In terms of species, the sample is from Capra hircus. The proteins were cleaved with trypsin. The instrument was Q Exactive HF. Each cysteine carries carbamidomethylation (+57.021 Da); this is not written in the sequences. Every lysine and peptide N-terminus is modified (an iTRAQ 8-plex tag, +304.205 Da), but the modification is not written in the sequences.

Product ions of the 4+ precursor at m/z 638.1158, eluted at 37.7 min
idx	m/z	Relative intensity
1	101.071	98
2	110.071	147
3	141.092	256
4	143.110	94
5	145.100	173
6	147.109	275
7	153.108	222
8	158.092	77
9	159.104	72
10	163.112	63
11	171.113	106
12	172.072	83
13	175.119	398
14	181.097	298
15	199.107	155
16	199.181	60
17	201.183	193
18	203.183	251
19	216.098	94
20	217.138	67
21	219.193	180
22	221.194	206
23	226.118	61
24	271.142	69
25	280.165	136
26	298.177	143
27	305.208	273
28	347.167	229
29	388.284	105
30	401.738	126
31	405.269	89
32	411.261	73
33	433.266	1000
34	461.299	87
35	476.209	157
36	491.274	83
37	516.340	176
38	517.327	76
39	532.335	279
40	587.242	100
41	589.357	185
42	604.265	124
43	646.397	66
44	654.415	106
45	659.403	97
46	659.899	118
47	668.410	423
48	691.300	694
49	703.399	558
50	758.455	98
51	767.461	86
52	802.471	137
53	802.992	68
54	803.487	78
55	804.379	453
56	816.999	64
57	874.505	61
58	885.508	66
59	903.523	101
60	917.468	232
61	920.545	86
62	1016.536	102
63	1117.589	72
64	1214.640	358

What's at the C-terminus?
Arginine, i.e. R.

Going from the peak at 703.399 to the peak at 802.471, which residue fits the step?
Peak-to-peak difference 99.072; matches valine (V), residue mass 99.068.

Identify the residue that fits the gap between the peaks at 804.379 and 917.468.
The spacing comes out at 113.089. That corresponds to leucine or isoleucine (L/I), residue mass 113.084.

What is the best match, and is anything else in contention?
QVGNVTKPTVIISQEGDR
Posterior probability: 0.99
Alternative assignments: n/a

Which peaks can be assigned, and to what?
| m/z | ion |
|---|---|
| 433.266 | b1 |
| 691.300 | y6 |
| 703.399 | b4 |
| 804.379 | y7 |
| 668.410 | b7^2+ |
| 175.119 | y1 |
| 1214.640 | y11 |
| 181.097 | int(PT-H2O) |
| 532.335 | b2 |
| 917.468 | y8 |
| 347.167 | y3 |
| 589.357 | b3 |
| 476.209 | y4 |
| 199.107 | int(PT) |
| 298.177 | int(PTV) |
| 802.471 | b5 |
| 280.165 | int(PTV-H2O) |
| 604.265 | y5 |
| 659.899 | b7-NH3^2+ |
| 171.113 | int(PT-CO) |
| 1016.536 | y9 |
| 903.523 | b6 |
| 587.242 | y5-NH3 |
| 758.455 | b9-H2O^2+ |
| 101.071 | imm Q |
| 659.403 | b7-H2O^2+ |
| 216.098 | int(SQ) |
| 405.269 | a1 |
| 767.461 | b9^2+ |
| 172.072 | int(GN) |
| 158.092 | y1-NH3 |
| 411.261 | int(PTVI) |
| 1117.589 | y10 |
| 271.142 | int(VGN) |
| 885.508 | b6-H2O |
| 816.999 | b10^2+ |
| 874.505 | y13^2+ |